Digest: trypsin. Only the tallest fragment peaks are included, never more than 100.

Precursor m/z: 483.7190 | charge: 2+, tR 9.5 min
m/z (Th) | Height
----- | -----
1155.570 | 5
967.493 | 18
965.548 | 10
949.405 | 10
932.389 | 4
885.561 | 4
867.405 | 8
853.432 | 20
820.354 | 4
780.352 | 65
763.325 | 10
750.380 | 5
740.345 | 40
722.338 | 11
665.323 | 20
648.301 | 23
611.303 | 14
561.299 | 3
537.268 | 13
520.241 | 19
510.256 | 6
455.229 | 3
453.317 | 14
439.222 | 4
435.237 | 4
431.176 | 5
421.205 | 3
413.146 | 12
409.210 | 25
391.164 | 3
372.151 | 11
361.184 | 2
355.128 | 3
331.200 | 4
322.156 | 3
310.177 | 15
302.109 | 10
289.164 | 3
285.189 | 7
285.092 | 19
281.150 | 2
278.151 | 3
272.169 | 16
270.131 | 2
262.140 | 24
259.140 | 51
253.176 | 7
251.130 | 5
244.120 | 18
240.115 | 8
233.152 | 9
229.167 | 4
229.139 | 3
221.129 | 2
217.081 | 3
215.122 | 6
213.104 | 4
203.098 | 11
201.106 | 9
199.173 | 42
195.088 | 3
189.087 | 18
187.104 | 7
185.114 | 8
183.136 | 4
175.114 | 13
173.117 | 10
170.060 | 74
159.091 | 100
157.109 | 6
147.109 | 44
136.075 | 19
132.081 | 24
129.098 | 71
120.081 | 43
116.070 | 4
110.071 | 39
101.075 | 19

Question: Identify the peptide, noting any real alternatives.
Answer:
* WDQQFDK (high, 99%)

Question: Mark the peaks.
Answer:
| m/z | ion |
|---|---|
| 262.14 | y2 |
| 409.21 | y3 |
| 537.27 | y4 |
| 665.32 | y5 |
| 780.35 | y6 |
| 302.11 | b2 |
| 520.24 | y4-NH3 |
| 648.30 | y5-NH3 |
| 763.33 | y6-NH3 |
| 413.15 | b3-NH3 |
| 372.15 | int. DQQ |
| 391.16 | int. QFD |
| 120.08 | imm. F |
| 159.09 | imm. W |
Likely interfering peptide: LLETAEYK/2 at m/z 483.76, with y2 310.18, y3 439.22, y4 510.26, y5 611.30, y6 740.35, y7 853.43